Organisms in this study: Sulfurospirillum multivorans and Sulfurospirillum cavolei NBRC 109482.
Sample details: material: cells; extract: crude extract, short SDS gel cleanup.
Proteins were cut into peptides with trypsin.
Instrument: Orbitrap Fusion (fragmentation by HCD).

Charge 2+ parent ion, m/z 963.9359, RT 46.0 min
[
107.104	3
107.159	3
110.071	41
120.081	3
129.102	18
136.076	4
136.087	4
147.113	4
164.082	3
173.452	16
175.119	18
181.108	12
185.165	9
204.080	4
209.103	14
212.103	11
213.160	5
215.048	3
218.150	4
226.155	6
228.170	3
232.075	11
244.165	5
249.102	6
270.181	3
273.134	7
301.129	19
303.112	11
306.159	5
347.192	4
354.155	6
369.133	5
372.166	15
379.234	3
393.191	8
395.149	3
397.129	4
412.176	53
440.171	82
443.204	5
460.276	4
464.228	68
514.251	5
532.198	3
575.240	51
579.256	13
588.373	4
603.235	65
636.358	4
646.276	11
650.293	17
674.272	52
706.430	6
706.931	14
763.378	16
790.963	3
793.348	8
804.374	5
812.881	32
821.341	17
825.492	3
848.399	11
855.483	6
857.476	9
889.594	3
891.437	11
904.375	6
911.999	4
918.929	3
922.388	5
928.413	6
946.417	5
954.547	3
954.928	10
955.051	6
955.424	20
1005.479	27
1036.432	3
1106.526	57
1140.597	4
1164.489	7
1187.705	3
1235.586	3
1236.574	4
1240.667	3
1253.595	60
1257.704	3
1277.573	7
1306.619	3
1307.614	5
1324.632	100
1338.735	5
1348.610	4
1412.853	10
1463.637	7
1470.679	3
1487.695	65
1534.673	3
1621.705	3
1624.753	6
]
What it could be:
#1 AC(+57.02)AHYAFTNQLADASMR | secure
Calculated monoisotopic mass: 1925.8513 Da; Error: +3.1 ppm; Bond coverage: 16 of 16; Organism: Sulfurospirillum multivorans; Measured neutral mass: 1925.857 Da; Order not shown by the fragments: none
Identified fragments: 110.071 = imm(H) | 120.081 = imm(F) | 136.076 = imm(Y) | 175.119 = y1 | 181.108 = int AH-CO | 204.080 = a2 | 209.103 = int AH | 232.075 = b2 | 273.134 = int HY-CO | 301.129 = int HY | 303.112 = b3 | 306.159 = y2 | 369.133 = int C(+57.02)AH | 372.166 = int AHY | 393.191 = y3 | 412.176 = a4 | 440.171 = b4 | 443.204 = int AHYA | 464.228 = y4 | 532.198 = int C(+57.02)AHY | 575.240 = a5 | 579.256 = y5 | 603.235 = b5 | 646.276 = a6 | 650.293 = y6 | 674.272 = b6 | 763.378 = y7 | 793.348 = a7 | 804.374 = y14-NH3(2+) | 812.881 = y14(2+) | 821.341 = b7 | 848.399 = y15(2+) | 891.437 = y8 | 904.375 = b8-H2O | 922.388 = b8 | 928.413 = y16(2+) | 954.928 = p-H2O(2+) | 955.424 = p-NH3(2+) | 1005.479 = y9 | 1036.432 = b9 | 1106.526 = y10 | 1164.489 = b10 | 1235.586 = y11-H2O | 1236.574 = y11-NH3 | 1253.595 = y11 | 1277.573 = b11 | 1306.619 = y12-H2O | 1307.614 = y12-NH3 | 1324.632 = y12 | 1348.610 = b12 | 1463.637 = b13 | 1470.679 = y13-NH3 | 1487.695 = y13 | 1534.673 = b14 | 1621.705 = b15 | 1624.753 = y14
Further peaks fit a co-eluting peptide: VIGEDPKTDLAVVKIEAK, 2+, precursor 963.05. Ions: 147.113 = y1 | 213.160 = b2 | 218.150 = y2 | 270.181 = b3 | 347.192 = y3 | 460.276 = y4 | 514.251 = b5 | 588.373 = y5